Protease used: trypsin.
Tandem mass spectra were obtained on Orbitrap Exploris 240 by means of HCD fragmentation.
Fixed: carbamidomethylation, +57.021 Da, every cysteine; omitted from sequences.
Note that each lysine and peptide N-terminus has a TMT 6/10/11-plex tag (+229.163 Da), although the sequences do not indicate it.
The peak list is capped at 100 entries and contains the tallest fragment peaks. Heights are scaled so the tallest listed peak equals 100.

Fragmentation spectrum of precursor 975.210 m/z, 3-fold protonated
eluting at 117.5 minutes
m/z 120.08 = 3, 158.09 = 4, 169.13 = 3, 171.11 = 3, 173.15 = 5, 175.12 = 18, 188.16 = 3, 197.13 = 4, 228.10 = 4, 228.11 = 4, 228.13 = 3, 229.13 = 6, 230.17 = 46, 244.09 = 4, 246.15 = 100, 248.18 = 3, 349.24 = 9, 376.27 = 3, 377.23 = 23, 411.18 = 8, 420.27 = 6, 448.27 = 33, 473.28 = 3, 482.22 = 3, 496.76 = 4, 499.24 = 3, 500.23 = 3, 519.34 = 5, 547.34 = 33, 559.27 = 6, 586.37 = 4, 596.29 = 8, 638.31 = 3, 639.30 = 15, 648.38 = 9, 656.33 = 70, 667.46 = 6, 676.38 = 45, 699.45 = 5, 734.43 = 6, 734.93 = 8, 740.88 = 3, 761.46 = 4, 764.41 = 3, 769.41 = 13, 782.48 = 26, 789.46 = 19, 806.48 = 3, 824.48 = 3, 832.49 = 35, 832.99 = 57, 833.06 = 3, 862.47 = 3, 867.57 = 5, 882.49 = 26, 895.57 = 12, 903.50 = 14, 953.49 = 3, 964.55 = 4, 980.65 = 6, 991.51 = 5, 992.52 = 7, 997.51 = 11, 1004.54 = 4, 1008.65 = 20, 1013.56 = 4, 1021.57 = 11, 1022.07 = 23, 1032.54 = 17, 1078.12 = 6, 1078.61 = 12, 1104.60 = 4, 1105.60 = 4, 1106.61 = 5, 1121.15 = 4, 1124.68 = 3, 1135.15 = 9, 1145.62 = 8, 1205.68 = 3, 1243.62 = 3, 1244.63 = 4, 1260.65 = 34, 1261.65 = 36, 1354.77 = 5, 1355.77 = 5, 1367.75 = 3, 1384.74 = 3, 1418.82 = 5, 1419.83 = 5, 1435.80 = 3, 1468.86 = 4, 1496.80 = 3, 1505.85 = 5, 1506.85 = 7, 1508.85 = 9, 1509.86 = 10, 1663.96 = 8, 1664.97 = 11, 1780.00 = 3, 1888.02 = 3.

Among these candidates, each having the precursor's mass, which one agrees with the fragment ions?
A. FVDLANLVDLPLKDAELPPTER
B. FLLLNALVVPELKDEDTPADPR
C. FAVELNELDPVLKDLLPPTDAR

Chosen: C (FAVELNELDPVLKDLLPPTDAR). b and y ions that find a matching peak: 3 for A, 4 for B and 22 for C.

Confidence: 99%
Explained peaks: 246.15 -> y2 | 656.33 -> y6 | 832.99 -> y13++ isotope | 230.17 -> cleaved tag | 676.38 -> b4 | 1261.65 -> b9 isotope | 832.49 -> y13++ | 1260.65 -> b9 | 547.34 -> b3 | 448.27 -> b2 | 882.49 -> y8 | 782.48 -> internal PVLKD | 1022.07 -> b14++ isotope | 377.23 -> b1 | 789.46 -> b5 | 175.12 -> y1 | 1032.54 -> b7 | 639.30 -> y6-NH3 | 903.50 -> b6 | 769.41 -> y7 | 895.57 -> internal PVLKDL | 1078.61 -> b15++ isotope | 997.51 -> y9 | 1664.97 -> y13 isotope | 1021.57 -> b14++ | 648.38 -> a4 | 349.24 -> a1 | 1145.62 -> b8 | 734.93 -> y11++ isotope | 411.18 -> internal PPTD | 1663.96 -> y13 | 734.43 -> y11++ | 1078.12 -> b15++ | 559.27 -> y5 | 229.13 -> y2-NH3 | 420.27 -> a2 | 667.46 -> internal PVLK | 519.34 -> a3 | 699.45 -> internal LKDL | 1354.77 -> y10 | 1355.77 -> y10 isotope | 586.37 -> internal LKD | 158.09 -> y1-NH3 | 244.09 -> internal NE | 761.46 -> a5 | 1004.54 -> a7 | 1244.63 -> b9-NH3 isotope | 197.13 -> internal PV | 169.13 -> internal PV-CO | 473.28 -> internal KD | 228.13 -> internal LN | 120.08 -> immonium F | 638.31 -> y6-H2O | 482.22 -> internal PPTDA | 171.11 -> internal AV | 1243.62 -> b9-NH3